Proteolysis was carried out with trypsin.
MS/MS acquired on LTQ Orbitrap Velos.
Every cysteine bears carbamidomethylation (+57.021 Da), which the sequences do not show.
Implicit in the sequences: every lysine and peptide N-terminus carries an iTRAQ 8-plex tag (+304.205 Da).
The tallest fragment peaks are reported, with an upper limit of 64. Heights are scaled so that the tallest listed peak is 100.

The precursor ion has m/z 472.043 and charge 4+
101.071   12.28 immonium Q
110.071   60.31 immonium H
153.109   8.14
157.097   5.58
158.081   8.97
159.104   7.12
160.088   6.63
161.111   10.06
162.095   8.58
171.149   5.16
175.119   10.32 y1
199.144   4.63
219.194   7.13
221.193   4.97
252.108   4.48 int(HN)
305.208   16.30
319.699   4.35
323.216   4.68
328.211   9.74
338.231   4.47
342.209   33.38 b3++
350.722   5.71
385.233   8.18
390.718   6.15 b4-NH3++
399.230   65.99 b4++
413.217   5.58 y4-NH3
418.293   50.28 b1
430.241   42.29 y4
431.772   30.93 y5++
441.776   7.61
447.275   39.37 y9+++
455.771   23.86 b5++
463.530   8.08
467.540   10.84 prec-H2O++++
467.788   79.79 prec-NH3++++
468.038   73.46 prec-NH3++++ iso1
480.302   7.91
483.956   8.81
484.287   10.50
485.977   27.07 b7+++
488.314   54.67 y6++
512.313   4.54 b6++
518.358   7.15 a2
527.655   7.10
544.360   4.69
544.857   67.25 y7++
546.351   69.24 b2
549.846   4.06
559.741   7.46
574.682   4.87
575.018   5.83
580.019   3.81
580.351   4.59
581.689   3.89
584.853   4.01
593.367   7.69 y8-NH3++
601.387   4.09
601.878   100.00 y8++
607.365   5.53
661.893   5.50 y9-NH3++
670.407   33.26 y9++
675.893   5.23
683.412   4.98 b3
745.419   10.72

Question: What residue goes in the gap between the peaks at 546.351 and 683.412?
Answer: The gap equals 137.061 and corresponds to histidine (H), which has a residue mass of 137.059.

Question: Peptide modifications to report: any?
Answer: No modifications to list.

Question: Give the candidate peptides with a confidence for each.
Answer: LQHNLLKPGTR
Probability: 99%

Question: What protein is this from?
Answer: AAA+ ATPase domain-containing protein (PTTT1_LOCUS55225, A0A8J9SIG7), residues 118 to 128.